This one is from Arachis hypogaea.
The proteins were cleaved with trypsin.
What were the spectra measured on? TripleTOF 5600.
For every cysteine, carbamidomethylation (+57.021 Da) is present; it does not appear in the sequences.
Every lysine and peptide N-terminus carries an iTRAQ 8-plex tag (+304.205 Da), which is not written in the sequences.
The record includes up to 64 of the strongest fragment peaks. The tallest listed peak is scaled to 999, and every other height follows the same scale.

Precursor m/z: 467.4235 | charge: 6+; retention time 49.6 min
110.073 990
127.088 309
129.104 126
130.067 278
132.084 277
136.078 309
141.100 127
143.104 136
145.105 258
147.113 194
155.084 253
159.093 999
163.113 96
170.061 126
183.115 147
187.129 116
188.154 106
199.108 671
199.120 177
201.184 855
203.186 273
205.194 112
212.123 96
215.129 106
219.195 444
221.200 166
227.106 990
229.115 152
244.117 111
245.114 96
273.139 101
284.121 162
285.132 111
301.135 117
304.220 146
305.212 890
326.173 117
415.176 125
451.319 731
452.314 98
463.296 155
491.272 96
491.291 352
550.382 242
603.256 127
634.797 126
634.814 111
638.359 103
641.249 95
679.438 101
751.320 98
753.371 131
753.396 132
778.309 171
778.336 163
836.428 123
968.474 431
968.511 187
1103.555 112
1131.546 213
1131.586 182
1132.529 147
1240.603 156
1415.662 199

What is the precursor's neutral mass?
2798.497 Da, calculated as (m/z − 1.00728) × 6.

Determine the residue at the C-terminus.
That is lysine (K).

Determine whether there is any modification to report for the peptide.
No, there is none to report.

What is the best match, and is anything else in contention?
WFDTNYHFIVPELGPEVK
ID confidence: 0.99
Other candidates: nothing close

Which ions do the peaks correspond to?
110.073	Imm-H
136.078	Imm-Y
159.093	Imm-W
284.121	int GPE
305.212	cleaved tag
451.319	y1
463.296	a1
491.291	b1
550.382	y2
634.797	b7^2
638.359	b2
679.438	y3
753.396	b3
836.428	b4-H2O
968.474	b5
1131.546	b6
1415.662	b8